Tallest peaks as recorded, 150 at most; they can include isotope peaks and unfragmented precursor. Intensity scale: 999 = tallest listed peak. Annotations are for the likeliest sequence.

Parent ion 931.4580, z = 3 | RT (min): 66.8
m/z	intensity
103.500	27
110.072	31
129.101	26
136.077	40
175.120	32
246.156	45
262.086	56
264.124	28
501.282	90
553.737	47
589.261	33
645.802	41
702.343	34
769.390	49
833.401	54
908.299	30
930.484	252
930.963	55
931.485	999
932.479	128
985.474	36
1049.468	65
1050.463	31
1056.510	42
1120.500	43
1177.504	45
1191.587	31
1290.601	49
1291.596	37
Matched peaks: y1 = 175.12, b2 = 262.09, y4 = 501.28, y12²⁺ = 645.80, y7 = 833.40, y9-CH4SO = 985.47, y9 = 1049.47, y9 iso1 = 1050.46, y10-CH4SO = 1056.51, y10 = 1120.50, b12 = 1177.50, b13 = 1290.60, b13 iso1 = 1291.60
ID: NM[Oxidation]ITGAAQMDGAIIVVAATDGQM[Oxidation]PQTR
ID confidence: 80%
Other contenders: NMITGAAQM[Oxidation]DGAIIVVAATDGQM[Oxidation]PQTR (5%)
Protein match: Elongation factor Tu, mitochondrial (TUF1, P02992)
Residues: 127-153
Organism: Saccharomyces cerevisiae

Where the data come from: The material is from Saccharomyces cerevisiae. The sample: material: mitochondria; genotype: wild type; method: Orbitrap Exploris 480, DDA positive mode. Digestion of the proteins employed trypsin. Fragmentation technique: HCD.